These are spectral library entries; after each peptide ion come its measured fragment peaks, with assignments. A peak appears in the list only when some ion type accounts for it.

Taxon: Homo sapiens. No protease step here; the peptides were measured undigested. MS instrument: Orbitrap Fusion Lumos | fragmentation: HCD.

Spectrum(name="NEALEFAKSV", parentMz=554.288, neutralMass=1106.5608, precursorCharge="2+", mz_array=[118.086,120.081,157.134,185.128,200.139,205.118,216.098,226.082,227.066,243.134,244.093,277.118,297.120,298.103,314.171,315.130,333.213,347.208,348.156,390.203,404.250,428.213,434.240,461.240,476.250,551.319,557.258,662.351,680.362,793.446,864.483], intensity_array=[47,98,58,65,218,184,516,275,67,160,999,45,48,119,82,693,349,123,66,101,188,66,57,141,50,333,48,136,365,338,549], annotation=["y1","imm F","AL-CO internal","AL internal","AK internal","y2","a2","b2-H2O","b2-NH3","LE internal","b2","EF internal","b3-H2O","b3-NH3","EAL internal","b3","y3","FAK internal","EFA internal","LEF internal","y4","b4","FAKS internal","ALEF internal","EFAK internal","y5","b5","y6-H2O","y6","y7","y8"])
Conf.: confident, 99%

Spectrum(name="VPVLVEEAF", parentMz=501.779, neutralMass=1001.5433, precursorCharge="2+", mz_array=[120.081,166.086,169.134,185.165,197.128,201.123,213.159,229.117,237.123,259.092,296.197,310.212,330.130,342.203,358.160,381.286,409.281,429.198,441.269,480.354,508.349,538.323,637.393,667.366,766.434,809.476,837.471], intensity_array=[666,999,45,45,108,30,54,40,125,32,64,150,31,22,31,77,258,26,36,43,135,102,176,137,250,23,45], annotation=["imm F","y1","a2","VL-CO internal","b2","VE-CO internal","VL internal","VE internal","y2","EE internal","b3","PVL internal","EEA internal","LVE internal","VEE internal","a4","b4","VEEA internal","VLVE internal","a5","b5","PVLVE internal","b6","PVLVEE internal","b7","a8","b8"])
Conf.: confident, 99%